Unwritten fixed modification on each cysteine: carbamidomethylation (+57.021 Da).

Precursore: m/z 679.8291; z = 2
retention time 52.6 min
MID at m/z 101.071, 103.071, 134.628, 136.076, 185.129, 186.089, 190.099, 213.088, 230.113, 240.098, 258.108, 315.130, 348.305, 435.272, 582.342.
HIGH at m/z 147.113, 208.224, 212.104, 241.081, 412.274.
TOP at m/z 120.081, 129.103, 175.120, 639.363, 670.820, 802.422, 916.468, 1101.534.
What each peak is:
ion	m/z
y1	175.12
y3	435.27
y4	582.34
y5	639.36
y6	802.42
y7	916.47
b2	258.11
b3	315.13
b2-H2O	240.10
b2-NH3	241.08
a1	101.07
a2	230.11
precursor-H2O++	670.82
internal GQ	186.09
immonium F	120.08
immonium Y	136.08
Best hit: QEGQNYGFFLR
Confidence: high
Alternatives: none found
Chemical formula: C62H87N17O18; Bonds covered: 8 of 10; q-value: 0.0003; From protein: Na(+)/H(+) exchange regulatory cofactor NHE-RF3 (PDZK1, Q5T2W1); Taxon: Homo sapiens; Precursor neutral mass: 1357.644 Da; Order not fixed by the main ion series: Q1-E2, F9-L10

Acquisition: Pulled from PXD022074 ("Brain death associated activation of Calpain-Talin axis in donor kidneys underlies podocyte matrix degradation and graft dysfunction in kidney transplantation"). The sample analysed here came from Homo sapiens. Sample conditions: run type: fraction series; material: kidney cortex biopsy, pooled; fraction: gel slice 11. The protease used was trypsin. For these measurements the instrument was Q Exactive HF.